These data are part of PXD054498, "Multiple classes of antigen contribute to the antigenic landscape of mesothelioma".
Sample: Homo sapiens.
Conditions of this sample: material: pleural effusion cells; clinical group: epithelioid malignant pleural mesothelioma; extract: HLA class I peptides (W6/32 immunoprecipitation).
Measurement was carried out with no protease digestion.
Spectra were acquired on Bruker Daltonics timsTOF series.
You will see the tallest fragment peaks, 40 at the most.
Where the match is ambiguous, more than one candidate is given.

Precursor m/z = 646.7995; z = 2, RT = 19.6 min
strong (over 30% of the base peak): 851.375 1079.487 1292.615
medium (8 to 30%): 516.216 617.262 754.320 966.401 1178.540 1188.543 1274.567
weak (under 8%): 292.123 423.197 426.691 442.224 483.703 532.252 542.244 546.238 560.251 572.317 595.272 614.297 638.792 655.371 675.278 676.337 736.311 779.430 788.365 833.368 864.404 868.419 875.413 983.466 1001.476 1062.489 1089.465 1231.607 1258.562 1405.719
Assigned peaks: y2 +SW 292.123, y4 +SH 516.216, y5 +T 617.262, y6 +H 754.320, y7 +P 851.375, y8 +D 966.401, y8^2 483.703, y9 +L 1079.487, y10 +V 1178.540, b4 442.224, b6 +PH 676.337, b8 +TS 864.404, b9 +H 1001.476, y6-H2O 736.311, y7-H2O 833.368, b9-H2O 983.466, int. PHTS 423.197, int. PHTSH 560.251
Best match: NVLDPHTSHSW (almost certain, 99%)
Mods: none
Molecular formula: C57H81N17O18
Theoretical neutral mass: 1291.5945 Da
Intensity explained: 66%
Bond coverage: 9 of 10
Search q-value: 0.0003
Protein: Lysine-specific demethylase 3B (KDM3B, Q7LBC6)
Taxon: Homo sapiens
Neutral mass: 1291.584 Da
Order not shown by the fragments: S10-W11